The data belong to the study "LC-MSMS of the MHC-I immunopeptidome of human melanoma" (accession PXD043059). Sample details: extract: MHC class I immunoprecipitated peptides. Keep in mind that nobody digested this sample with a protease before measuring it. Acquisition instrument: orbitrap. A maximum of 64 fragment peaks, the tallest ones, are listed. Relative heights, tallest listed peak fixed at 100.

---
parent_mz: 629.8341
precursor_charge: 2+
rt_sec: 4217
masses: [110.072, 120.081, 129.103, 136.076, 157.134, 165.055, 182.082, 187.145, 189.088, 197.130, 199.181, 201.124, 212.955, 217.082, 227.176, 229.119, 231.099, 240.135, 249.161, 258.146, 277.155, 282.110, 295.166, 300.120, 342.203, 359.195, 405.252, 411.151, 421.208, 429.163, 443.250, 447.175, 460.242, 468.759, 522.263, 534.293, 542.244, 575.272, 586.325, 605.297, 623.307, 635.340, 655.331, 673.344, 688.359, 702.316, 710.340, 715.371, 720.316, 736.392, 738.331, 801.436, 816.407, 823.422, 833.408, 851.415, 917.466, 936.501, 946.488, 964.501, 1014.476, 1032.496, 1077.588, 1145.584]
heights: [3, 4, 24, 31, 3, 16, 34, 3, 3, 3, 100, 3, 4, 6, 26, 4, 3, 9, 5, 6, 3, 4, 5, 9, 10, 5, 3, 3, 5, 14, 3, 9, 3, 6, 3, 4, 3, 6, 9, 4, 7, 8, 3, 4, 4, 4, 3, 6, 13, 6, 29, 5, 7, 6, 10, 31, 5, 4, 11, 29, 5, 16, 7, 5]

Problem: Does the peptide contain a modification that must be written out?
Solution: No modification to report.

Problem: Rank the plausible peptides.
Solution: LLDTTEKYLY, probability 0.99

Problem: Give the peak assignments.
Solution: y_1 182.082, y_2 295.166, y_4 586.325, y_5 715.371, y_6 816.407, y_7 917.466, y_8 1032.496, y_9 1145.584, b_2 227.176, b_3 342.203, b_4 443.250, b_6 673.344, b_7 801.436, b_8 964.501, b_9 1077.588, y_2-H2O 277.155, y_8-H2O 1014.476, b_6-H2O 655.331, b_8-H2O 946.488, a_2 199.181, a_8 936.501, internal DT-CO 189.088, internal LD-CO 201.124, internal DT 217.082, internal LD 229.119, internal TE 231.099, internal EK-H2O 240.135, internal EK 258.146, internal TEK 359.195, internal KYL 405.252, internal EKY 421.208, internal DTTE 447.175, internal TTEK 460.242, internal EKYL 534.293, imm Y 136.076

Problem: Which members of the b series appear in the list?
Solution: b2, b3, b4, b6, b7, b8 and b9.

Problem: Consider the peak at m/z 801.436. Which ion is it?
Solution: m/z 801.436: b_7, the first 7 residues (LLDTTEK), charge 1+.

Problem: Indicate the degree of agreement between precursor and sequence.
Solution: Error in ppm: +3.5 (calculated m/z 629.8319).

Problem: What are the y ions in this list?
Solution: y1, y2, y4, y5, y6, y7, y8 and y9.